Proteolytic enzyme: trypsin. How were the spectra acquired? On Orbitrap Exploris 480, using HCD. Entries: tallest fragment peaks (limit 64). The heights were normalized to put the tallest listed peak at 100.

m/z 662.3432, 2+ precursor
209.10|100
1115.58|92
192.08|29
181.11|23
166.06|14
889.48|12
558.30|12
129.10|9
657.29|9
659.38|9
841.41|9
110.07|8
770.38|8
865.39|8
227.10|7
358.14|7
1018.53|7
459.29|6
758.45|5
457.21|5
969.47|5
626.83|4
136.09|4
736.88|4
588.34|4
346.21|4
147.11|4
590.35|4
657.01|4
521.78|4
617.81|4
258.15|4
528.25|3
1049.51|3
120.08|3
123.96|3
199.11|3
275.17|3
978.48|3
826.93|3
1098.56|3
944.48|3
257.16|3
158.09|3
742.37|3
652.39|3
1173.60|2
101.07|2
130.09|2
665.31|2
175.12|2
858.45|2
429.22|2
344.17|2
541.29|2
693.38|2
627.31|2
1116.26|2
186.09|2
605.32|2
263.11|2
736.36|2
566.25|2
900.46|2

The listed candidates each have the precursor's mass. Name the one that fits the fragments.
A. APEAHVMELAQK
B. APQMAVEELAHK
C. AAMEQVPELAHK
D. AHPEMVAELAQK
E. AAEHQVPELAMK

D. Matched b and y ions stand at 11 for A, 3 for B, 3 for C, 18 for D and 2 for E.

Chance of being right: 99%
Labelled peaks: imm. Q (101.07), imm. H (110.07), y1-18 (129.10), y1-17 (130.09), y1 (147.11), a2 (181.11), internal-PE-28 (199.11), b2 (209.10), internal-PE (227.10), y2-18 (257.16), y2-17 (258.15), y2 (275.17), y3 (346.21), internal-PEM (358.14), internal-PEMV (457.21), y4 (459.29), internal-PEMVA (528.25), y10^2+ (558.30), b5 (566.25), y5 (588.34), y11-18^2+ (617.81), y11^2+ (626.83), internal-PEMVAE (657.29), y6 (659.38), b6 (665.31), b7 (736.36), y7 (758.45), b8 (865.39), y8 (889.48), b9 (978.48), y9 (1018.53), b10 (1049.51), y10-17 (1098.56), y10 (1115.58)